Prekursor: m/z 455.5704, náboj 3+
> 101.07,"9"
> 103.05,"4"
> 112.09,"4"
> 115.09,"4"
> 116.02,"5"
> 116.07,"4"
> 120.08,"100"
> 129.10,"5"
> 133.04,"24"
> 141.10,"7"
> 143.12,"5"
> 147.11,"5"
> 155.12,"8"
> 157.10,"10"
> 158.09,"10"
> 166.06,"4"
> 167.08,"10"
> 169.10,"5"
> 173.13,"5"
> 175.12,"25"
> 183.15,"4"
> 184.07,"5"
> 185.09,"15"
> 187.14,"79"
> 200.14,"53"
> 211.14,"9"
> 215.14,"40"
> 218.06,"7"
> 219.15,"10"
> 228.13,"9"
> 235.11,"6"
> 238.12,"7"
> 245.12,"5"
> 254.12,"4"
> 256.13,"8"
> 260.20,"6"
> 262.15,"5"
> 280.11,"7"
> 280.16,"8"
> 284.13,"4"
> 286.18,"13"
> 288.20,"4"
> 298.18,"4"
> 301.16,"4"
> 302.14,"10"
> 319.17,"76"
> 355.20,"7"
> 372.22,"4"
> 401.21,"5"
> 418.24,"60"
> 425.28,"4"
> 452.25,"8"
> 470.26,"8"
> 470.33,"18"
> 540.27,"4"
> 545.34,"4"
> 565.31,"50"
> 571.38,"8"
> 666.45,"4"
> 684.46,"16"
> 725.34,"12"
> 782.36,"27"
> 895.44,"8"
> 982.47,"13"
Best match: TLAPSLGC[Carbamidomethyl]FVGSR - 99%
Chemical formula: C59H97N17O18S; Precursor mass error: -1.8 ppm; Share of listed intensity explained: 75%; Cleavages seen: 11 of 12; Species: Homo sapiens; Observed mass: 1363.689 Da; Residues the ladder does not order: T1-L2
Fragment matches:
120.08 F immonium
187.14 a2
319.17 y3
418.24 y4
565.31 y5
215.14 b2
782.36 y7
175.12 y1
133.04 C(cam) immonium
185.09 internal-PS
286.18 b3
982.47 y9
725.34 y6
167.08 internal-PS-H2O
302.14 y3-NH3
158.09 y1-NH3
157.10 internal-VG
280.16 internal-PSL-H2O
895.44 y8
452.25 b5-H2O
256.13 internal-APS
470.26 b5
355.20 internal-PSLG
141.10 internal-AP-CO
238.12 internal-APS-H2O
218.06 internal-GC[Carbamidomethyl]
401.21 y4-NH3
129.10 internal-VG-CO
169.10 internal-AP
262.15 y2
245.12 y2-NH3
301.16 y3-H2O
540.27 y10++
298.18 internal-PSL
112.09 R-NH3 immonium

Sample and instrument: Species: Homo sapiens. These are HCD spectra.